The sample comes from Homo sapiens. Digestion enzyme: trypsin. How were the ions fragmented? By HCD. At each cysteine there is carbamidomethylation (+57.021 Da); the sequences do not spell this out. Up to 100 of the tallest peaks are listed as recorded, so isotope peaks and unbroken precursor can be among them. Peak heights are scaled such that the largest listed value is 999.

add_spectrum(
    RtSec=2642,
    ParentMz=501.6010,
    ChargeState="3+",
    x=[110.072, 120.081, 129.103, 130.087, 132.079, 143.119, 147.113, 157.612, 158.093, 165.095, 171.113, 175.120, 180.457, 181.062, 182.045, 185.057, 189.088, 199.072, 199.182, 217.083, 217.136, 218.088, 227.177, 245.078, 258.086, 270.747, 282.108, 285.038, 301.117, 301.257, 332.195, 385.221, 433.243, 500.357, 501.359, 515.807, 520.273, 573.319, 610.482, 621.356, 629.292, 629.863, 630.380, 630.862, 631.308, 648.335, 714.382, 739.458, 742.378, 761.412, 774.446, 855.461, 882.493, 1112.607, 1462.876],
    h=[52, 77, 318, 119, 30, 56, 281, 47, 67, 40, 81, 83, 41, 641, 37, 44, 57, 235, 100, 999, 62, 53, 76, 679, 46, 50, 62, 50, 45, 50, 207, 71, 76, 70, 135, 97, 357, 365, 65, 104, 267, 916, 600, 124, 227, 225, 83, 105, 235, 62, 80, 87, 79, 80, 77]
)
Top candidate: DEIDRLLQSTGQK - 99%
Mods: none | Molecular formula: C62H107N19O24 | Monoisotopic mass: 1501.7736 Da | Precursor mass error: +5.0 ppm | Matched intensity: 64% | From protein: Cytochrome P450 7B1 (CYP7B1, O75881) | Protein positions: 320-332 | Organism: Homo sapiens
Assignments: 217.08 = a2; 629.86 = y11^2; 245.08 = b2; 573.32 = y10^2; 520.27 = y5; 129.10 = y1-18; 147.11 = y1; 629.29 = b5; 742.38 = b6; 631.31 = y6-17; 648.34 = y6; 332.20 = y3; 130.09 = y1-17; 199.18 = int(LL-28); 515.81 = y9^2; 855.46 = b7; 714.38 = a6; 433.24 = y4; 227.18 = int(LL); 385.22 = int(IDR); 761.41 = y7; 189.09 = int(ST); 218.09 = a2 iso1